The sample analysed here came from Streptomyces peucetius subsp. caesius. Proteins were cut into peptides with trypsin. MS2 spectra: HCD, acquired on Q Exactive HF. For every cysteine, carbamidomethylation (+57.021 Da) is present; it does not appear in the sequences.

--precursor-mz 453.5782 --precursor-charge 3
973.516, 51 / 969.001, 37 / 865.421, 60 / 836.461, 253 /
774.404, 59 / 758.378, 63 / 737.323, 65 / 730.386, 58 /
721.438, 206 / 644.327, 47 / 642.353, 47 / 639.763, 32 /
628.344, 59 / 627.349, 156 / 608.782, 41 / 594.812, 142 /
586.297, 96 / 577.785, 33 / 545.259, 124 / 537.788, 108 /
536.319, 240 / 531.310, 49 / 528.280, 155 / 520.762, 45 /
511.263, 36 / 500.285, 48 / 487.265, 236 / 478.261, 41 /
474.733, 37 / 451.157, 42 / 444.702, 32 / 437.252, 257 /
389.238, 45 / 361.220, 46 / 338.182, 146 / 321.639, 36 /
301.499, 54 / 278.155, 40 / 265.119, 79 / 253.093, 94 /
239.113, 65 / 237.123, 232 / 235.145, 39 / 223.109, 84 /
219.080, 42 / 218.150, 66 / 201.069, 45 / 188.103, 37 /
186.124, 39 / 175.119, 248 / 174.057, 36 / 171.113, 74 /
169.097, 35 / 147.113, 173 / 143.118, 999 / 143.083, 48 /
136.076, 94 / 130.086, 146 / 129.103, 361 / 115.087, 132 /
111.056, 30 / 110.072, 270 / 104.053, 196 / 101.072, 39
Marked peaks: {"110.072": "imm(H)", "136.076": "imm(Y)", "143.118": "a2", "171.113": "b2", "175.119": "y1", "186.124": "int. GK", "239.113": "int. TH", "253.093": "int. HD", "338.182": "y2", "361.220": "y6^2", "437.252": "y3", "478.261": "y8-H2O^2", "487.265": "y8^2", "536.319": "y4", "537.788": "y9^2", "586.297": "y10-NH3^2", "594.812": "y10^2", "642.353": "y11-H2O^2", "721.438": "y6", "836.461": "y7", "973.516": "y8"}
Call: GLNTHDGKVVYR
Confidence in the match: high
Modifications: none
Elemental formula: C59H95N19O18
Calculated mass: 1357.7102 Da
Precursor mass error: +1.9 ppm
Backbone bonds with an ion: 9 of 11
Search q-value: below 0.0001
Protein match: Alanine dehydrogenase (ald, A0ABY6IHQ3)
Position in protein: 341-352
Neutral mass: 1357.713 Da
Order taken from the database: G1-L2, G7-K8